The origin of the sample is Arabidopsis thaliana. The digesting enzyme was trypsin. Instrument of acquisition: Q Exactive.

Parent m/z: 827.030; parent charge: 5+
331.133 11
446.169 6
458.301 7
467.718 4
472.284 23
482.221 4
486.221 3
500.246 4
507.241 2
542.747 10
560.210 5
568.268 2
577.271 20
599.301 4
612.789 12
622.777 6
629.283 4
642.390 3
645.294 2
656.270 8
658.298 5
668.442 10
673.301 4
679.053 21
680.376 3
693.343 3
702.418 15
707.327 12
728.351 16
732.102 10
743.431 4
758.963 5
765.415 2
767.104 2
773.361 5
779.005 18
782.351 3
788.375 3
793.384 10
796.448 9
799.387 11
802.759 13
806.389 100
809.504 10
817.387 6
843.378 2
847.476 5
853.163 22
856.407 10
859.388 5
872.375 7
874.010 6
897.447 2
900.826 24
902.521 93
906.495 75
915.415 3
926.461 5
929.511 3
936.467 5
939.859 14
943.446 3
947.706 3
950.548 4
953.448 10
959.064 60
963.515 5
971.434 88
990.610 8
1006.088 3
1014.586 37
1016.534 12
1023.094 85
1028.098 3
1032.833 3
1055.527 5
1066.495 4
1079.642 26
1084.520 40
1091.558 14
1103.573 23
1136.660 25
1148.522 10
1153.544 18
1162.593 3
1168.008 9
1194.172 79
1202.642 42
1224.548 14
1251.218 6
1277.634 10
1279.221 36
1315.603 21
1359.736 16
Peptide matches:
#1 VPTDSVEAGDIC[Carbamidomethyl]AVC[Carbamidomethyl]GIDNIQIGETIADKVHGKPLPTIK	very high, 98%
Mods: carbamidomethylation on C12 and carbamidomethylation on C15 | Formula: C178H296N48O60S2 | Calculated monoisotopic mass: 4130.1028 Da | Share of listed intensity explained: 57% | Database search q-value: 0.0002 | Measured neutral mass: 4130.114 Da | Residues the ladder does not order: V1-V6, C12-A13, G16-I17, E24-T25, A27-V30, H31-K33, P34-L35, P36-K39
Peak assignments:
* 446.169 = internal GDIC[Carbamidomethyl]
* 458.301 = y4+
* 482.221 = b5-H2O+
* 599.301 = b6+
* 629.283 = internal PTDSVE
* 668.442 = y6+
* 702.418 = y13++
* 728.351 = b7+
* 758.963 = y14++
* 796.448 = y22+++
* 799.387 = b8+
* 853.163 = y24+++
* 856.407 = b9+
* 874.010 = y16++
* 902.521 = y17++
* 906.495 = y25+++
* 950.548 = y18-NH3++
* 959.064 = y18++
* 971.434 = b10+
* 990.610 = y9+
* 1014.586 = y19-NH3++
* 1016.534 = y28+++
* 1023.094 = y19++
* 1066.495 = b11-H2O+
* 1079.642 = y20++
* 1084.520 = b11+
* 1136.660 = y21++
* 1194.172 = y22++
* 1279.221 = y24++
* 1315.603 = b13+